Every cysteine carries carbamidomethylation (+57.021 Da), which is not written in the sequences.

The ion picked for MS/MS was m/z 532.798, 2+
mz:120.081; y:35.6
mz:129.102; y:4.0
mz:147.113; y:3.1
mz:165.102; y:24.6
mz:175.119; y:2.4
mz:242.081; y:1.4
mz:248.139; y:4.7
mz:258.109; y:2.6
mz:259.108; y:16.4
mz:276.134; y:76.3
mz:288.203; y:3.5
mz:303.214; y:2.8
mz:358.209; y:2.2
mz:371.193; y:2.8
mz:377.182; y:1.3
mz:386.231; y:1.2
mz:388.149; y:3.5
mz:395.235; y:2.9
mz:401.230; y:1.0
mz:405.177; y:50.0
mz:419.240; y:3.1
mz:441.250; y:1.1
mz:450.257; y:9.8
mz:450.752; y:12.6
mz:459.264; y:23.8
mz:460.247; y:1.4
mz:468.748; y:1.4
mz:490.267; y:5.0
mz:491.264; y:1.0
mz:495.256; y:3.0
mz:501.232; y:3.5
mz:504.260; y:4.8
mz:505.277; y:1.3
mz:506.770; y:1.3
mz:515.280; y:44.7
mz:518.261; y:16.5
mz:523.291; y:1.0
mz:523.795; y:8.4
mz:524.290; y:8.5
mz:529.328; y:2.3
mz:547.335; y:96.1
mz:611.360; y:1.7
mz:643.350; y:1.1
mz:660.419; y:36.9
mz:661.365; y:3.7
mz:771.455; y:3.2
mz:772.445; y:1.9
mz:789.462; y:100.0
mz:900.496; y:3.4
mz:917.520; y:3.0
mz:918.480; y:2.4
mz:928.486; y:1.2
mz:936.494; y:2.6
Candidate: FQELPFRK (confidence 99%)
Modifications: none | Chemical formula: C51H77N13O12 | Theoretical neutral mass: 1063.5815 Da
Matched peaks: 147.113 y1+, 303.214 y2+, 547.335 y4+, 660.419 y5+, 789.462 y6+, 395.235 y6++, 917.520 y7+, 459.264 y7++, 276.134 b2+, 405.177 b3+, 518.261 b4+, 918.480 b7+, 129.102 y1-H2O+, 529.328 y4-H2O+, 771.455 y6-H2O+, 386.231 y6-H2O++, 900.496 y7-NH3+, 450.257 y7-H2O++, 450.752 y7-NH3++, 259.108 b2-NH3+, 388.149 b3-NH3+, 501.232 b4-NH3+, 248.139 a2+, 377.182 a3+, 490.267 a4+, 523.795 parent-H2O++, 524.290 parent-NH3++, 258.109 int. QE, 371.193 int. QEL, 401.230 int. PFR, 120.081 imm F

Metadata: Sample details: run type: standard. Fragmentation by HCD. Source: synthetic peptides.